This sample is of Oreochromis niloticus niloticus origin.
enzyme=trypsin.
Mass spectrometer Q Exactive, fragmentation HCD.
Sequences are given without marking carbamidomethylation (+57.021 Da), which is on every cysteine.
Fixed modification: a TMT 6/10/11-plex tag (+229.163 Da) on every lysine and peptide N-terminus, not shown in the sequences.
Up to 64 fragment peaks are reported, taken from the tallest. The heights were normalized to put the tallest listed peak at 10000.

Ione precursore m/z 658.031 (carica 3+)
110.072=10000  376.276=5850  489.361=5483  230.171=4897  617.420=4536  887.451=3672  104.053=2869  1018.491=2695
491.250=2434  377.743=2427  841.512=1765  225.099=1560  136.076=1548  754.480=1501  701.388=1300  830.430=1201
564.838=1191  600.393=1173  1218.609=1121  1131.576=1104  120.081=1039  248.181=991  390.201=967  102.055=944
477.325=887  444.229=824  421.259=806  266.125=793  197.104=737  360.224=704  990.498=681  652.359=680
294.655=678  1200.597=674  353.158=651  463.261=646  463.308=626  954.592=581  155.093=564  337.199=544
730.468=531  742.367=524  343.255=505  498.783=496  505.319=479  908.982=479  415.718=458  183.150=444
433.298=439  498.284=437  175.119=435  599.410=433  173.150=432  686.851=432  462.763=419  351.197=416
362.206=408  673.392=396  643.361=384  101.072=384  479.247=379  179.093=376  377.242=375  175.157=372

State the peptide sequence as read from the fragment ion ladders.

Given a precursor m/z of 658.031 and a charge of 3+, the neutral mass equals 1971.071 Da.

y series, C-terminal residue first, counted from water plus a proton (19.018):
y1 376.276: +357.258 = K(+229.16)
y2 489.361: +113.085 = L/I
y3 617.420: +128.059 = Q
y4 754.480: +137.060 = H
y5 841.512: +87.032 = S
y6 954.592: +113.080 = L/I
Step from the last y ion to MH+: 1017.49 = residues not identified by this step

Take a proton (1.007) as the start and read the b series from the N-terminus:
b1 390.201: +389.194 = C(+57.02) with the terminal +229.16
b2 491.250: +101.049 = T
b4 701.388: +210.138 = a gap that could be L/I + P
b5 830.430: +129.042 = E
b6 887.451: +57.021 = G
b7 1018.491: +131.040 = M
b8 1131.576: +113.085 = L/I
b9 1218.609: +87.033 = S

So far the sequence reads CT<210.138>EGMLSHQLK, with masses in place of the unread parts. L = Leu or Ile.

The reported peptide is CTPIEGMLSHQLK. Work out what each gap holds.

210.138: PI, 210.137 by calculation
The peptide's calculated mass is 1971.069 Da.

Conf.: 99%
Ion assignments: imm(Q) = 101.072, imm(E) = 102.055, imm(M) = 104.053, imm(H) = 110.072, internal SH-CO = 197.104, internal SH = 225.099, tag ion = 230.171, internal HQ = 266.125, internal SHQ = 353.158, a1 = 362.206, y1 = 376.276, y4²⁺ = 377.743, b1 = 390.201, y5²⁺ = 421.259, y2 = 489.361, b2 = 491.250, y3-H2O = 599.410, y3-NH3 = 600.393, y3 = 617.420, parent-NH3³⁺ = 652.359, a4 = 673.392, b4 = 701.388, b11²⁺ = 742.367, y4 = 754.480, b5 = 830.430, y5 = 841.512, b6 = 887.451, y6 = 954.592, a7 = 990.498, b7 = 1018.491, b8 = 1131.576, b9-H2O = 1200.597, b9 = 1218.609